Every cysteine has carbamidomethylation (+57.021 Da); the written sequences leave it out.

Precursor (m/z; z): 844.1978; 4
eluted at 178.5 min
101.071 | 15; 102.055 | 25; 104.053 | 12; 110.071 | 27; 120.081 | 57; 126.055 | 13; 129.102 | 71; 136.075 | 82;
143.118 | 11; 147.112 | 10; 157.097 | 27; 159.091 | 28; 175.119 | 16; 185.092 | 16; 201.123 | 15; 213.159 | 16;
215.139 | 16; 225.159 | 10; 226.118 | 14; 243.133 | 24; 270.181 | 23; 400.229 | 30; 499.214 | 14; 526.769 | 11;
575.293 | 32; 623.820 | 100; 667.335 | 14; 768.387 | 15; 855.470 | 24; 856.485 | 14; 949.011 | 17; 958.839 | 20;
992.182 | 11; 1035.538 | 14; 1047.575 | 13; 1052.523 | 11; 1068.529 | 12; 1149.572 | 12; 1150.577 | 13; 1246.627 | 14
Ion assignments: 175.119 y1, 400.229 y3, 855.470 y14^2+, 992.182 y25^3+, 157.097 b2, 270.181 b3, 129.102 a2, 213.159 int. VL, 215.139 int. LE-CO, 226.118 int. PQ, 243.133 int. LE, 101.071 imm Q, 102.055 imm E, 120.081 imm F, 136.075 imm Y, 159.091 imm W
First choice: GVLETFSGTETNKIWPYVYAFLQTKVPQR via the M+1 peak
Confidence: 0.90
Close rivals: n/a
Modified residues: none; Elemental formula: C158H238N38O44; Backbone bonds with an ion: 6 of 28; Protein: GTP:AMP phosphotransferase AK3, mitochondrial (AK3, Q9UIJ7); Protein positions: 191-219; Taxon: Homo sapiens

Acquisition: Organism(s): Homo sapiens. Enzyme: trypsin. Fragmentation method: HCD.